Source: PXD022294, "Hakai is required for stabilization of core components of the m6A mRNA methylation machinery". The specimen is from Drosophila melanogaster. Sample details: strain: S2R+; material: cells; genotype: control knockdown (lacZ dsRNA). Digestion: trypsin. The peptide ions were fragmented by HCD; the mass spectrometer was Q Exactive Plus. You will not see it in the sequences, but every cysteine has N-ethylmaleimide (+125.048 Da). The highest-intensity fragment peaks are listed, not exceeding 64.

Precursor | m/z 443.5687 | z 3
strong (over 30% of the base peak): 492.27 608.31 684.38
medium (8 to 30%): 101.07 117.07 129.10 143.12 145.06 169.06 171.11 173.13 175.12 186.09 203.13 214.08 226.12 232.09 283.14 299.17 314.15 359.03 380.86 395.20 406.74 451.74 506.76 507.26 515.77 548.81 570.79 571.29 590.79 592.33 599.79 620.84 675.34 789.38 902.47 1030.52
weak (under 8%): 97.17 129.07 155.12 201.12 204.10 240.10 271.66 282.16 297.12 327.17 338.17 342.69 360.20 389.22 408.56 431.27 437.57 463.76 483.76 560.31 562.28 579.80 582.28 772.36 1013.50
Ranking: {"IGQQLNDEQKR": 0.99}
Modified residues: none; Calculated monoisotopic mass: 1327.6844 Da; Explained intensity: 49%; Bonds covered: 9 of 10; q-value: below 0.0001; Precursor neutral mass: 1327.684 Da; Stretches of unproven order: Q9-K10
Labelled peaks: 175.12 -> y1+, 431.27 -> y3+, 560.31 -> y4+, 675.34 -> y5+, 338.17 -> y5++, 789.38 -> y6+, 395.20 -> y6++, 902.47 -> y7+, 451.74 -> y7++, 1030.52 -> y8+, 515.77 -> y8++, 579.80 -> y9++, 608.31 -> y10++, 171.11 -> b2+, 299.17 -> b3+, 271.66 -> y4-H2O++, 772.36 -> y6-NH3+, 1013.50 -> y8-NH3+, 506.76 -> y8-H2O++, 507.26 -> y8-NH3++, 570.79 -> y9-H2O++, 571.29 -> y9-NH3++, 599.79 -> y10-NH3++, 143.12 -> a2+, 186.09 -> internal GQ, 314.15 -> internal GQQ, 101.07 -> imm Q